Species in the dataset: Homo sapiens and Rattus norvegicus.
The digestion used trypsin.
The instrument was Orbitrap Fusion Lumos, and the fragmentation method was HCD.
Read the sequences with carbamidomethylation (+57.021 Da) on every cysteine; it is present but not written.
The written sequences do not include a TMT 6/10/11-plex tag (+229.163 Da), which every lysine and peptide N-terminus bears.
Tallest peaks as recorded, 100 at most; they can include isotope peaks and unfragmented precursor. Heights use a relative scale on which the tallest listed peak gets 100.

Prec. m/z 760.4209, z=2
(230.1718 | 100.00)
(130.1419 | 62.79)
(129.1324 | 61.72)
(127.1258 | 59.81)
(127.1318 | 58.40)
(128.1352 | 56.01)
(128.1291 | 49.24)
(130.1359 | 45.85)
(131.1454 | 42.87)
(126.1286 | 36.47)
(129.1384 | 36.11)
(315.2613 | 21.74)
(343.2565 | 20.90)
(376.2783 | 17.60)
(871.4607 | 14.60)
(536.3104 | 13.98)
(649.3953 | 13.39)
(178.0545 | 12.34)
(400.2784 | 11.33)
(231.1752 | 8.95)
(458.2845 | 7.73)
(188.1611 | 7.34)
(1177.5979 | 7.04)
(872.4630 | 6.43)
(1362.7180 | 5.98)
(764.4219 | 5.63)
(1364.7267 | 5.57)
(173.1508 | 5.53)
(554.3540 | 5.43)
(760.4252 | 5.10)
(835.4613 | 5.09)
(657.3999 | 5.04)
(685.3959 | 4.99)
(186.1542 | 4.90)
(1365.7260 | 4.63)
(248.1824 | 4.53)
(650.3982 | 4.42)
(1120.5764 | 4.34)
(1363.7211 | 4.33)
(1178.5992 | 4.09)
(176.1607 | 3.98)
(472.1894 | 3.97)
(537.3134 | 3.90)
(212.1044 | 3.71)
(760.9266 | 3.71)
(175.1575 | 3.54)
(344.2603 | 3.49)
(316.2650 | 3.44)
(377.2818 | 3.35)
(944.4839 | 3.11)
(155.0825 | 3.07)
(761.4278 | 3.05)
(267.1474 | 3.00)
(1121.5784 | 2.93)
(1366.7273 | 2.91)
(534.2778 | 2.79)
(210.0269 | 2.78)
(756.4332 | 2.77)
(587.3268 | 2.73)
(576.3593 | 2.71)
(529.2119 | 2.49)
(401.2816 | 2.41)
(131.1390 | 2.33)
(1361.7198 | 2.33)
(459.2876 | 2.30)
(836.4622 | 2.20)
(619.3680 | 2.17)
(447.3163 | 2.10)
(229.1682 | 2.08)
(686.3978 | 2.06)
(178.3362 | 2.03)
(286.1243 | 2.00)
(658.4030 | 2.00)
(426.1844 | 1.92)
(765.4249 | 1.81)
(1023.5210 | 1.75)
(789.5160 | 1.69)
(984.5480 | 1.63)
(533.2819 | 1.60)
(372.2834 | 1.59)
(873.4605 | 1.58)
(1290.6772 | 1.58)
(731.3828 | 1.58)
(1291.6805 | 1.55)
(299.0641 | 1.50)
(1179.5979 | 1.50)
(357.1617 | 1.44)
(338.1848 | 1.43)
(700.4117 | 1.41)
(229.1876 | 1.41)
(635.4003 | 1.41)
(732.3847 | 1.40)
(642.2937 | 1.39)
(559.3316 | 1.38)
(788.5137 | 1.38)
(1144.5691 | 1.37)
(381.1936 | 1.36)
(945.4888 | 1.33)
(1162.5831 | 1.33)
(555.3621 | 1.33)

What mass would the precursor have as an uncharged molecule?
1518.827 Da, the result of (m/z minus 1.00728) times 2.

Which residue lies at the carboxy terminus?
Lysine, written K.

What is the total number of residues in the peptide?
10 residues.

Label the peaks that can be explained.
376.2783 y_1, 536.3104 y_2, 649.3953 y_3, 764.4219 y_4, 835.4613 y_5, 1023.5210 y_7, 1120.5764 y_8, 1177.5979 y_9, 343.2565 b_1, 400.2784 b_2, 554.3540 b_4, 685.3959 b_5, 756.4332 b_6, 871.4607 b_7, 984.5480 b_8, 1144.5691 b_9, 315.2613 a_1, 372.2834 a_2, 657.3999 a_5, 760.4252 parent²⁺, 212.1044 internal GPG, 286.1243 internal PGM, 357.1617 internal PGMA, 472.1894 internal PGMAD, 230.1718 whole tag, 126.1286 reporter ion, 127.1258 reporter ion, 127.1318 reporter ion, 128.1291 reporter ion, 128.1352 reporter ion, 129.1324 reporter ion, 129.1384 reporter ion, 130.1359 reporter ion, 130.1419 reporter ion, 131.1390 reporter ion, 131.1454 reporter ion, 231.1752 whole tag iso1, 316.2650 a_1 iso1, 344.2603 b_1 iso1, 377.2818 y_1 iso1, 401.2816 b_2 iso1, 537.3134 y_2 iso1, 555.3621 b_4 iso1, 650.3982 y_3 iso1, 658.4030 a_5 iso1, 686.3978 b_5 iso1, 760.9266 parent²⁺ iso1, 761.4278 parent²⁺ iso2, 765.4249 y_4 iso1, 836.4622 y_5 iso1, 872.4630 b_7 iso1, 873.4605 b_7 iso2, 1121.5784 y_8 iso1, 1178.5992 y_9 iso1, 1179.5979 y_9 iso2

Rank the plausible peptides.
1) LGPGMADICK (high)

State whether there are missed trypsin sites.
None present.

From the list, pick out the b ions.
b1, b2, b4, b5, b6, b7, b8 and b9.

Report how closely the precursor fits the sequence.
Theoretical m/z = 760.4225, thus error = -2.1 ppm.

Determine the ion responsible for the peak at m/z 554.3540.
m/z 554.3540 is due to b_4, that is, the first 4 residues (LGPG), charge 1+.